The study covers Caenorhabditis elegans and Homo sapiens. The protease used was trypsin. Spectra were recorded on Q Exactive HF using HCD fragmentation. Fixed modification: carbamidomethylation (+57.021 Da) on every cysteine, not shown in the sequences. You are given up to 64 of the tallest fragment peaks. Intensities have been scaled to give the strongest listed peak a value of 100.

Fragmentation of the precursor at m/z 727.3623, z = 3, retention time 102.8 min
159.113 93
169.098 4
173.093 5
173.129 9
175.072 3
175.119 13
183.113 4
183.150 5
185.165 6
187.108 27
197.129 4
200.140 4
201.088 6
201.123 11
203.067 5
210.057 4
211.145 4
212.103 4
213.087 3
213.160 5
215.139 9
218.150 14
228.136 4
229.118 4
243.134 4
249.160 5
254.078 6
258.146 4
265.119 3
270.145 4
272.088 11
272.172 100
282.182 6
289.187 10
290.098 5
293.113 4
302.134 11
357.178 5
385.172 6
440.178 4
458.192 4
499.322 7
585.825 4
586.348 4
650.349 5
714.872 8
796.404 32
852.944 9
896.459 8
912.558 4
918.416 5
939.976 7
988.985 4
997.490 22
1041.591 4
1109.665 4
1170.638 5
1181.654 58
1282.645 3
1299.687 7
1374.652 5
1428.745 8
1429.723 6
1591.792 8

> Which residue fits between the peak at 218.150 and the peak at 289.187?
A difference of 71.037 is observed; it matches alanine (A), residue mass 71.037.

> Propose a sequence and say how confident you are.
SVDSSIYEEEEARVSPLAAK [99%]

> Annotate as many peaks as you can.
y2 (218.15); y3 (289.19); y5 (499.32); y6 (586.35); y9 (912.56); y10 (1041.59); y11 (1170.64); y11^2 (585.83); y12 (1299.69); y12^2 (650.35); y13 (1428.75); y13^2 (714.87); y14 (1591.79); y14^2 (796.40); y15^2 (852.94); y16^2 (896.46); y17^2 (939.98); y18^2 (997.49); b2 (187.11); b3 (302.13); y2-18 (200.14); y2-17 (201.12); y12-17 (1282.65); y18-17^2 (988.99); b2-18 (169.10); b5-18 (458.19); a2 (159.11); int(EA-28) (173.09); int(SS) (175.07); int(PL-28) (183.15); int(EA) (201.09); int(DS) (203.07); int(PL) (211.15); int(YE-28) (265.12); int(DSS-18) (272.09); int(PLA) (282.18); int(DSS) (290.10); int(YE) (293.11)

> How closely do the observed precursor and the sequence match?
The deviation from the calculated m/z of 727.3621 is +0.3 ppm.

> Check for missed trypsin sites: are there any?
1 skipped, after R13.